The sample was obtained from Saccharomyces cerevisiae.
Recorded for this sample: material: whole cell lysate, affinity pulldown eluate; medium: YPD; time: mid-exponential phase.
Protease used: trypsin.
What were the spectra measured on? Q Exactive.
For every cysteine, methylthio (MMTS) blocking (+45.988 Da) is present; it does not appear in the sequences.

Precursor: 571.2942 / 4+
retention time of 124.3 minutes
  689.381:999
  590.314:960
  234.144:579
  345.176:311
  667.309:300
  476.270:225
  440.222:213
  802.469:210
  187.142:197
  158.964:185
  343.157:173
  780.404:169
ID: VKDQVDEKEDFFLVNLESK [fairly confident, 90%]
Modified residues: none
Monoisotopic mass: 2281.1478 Da
Precursor mass error: -0.0 ppm
Bond coverage: 6 of 18
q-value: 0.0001
Measured neutral mass: 2281.148 Da
Peaks accounted for:
689.38: y6
590.31: y5
234.14: y2
345.18: y3-H2O
667.31: b11++
476.27: y4
802.47: y7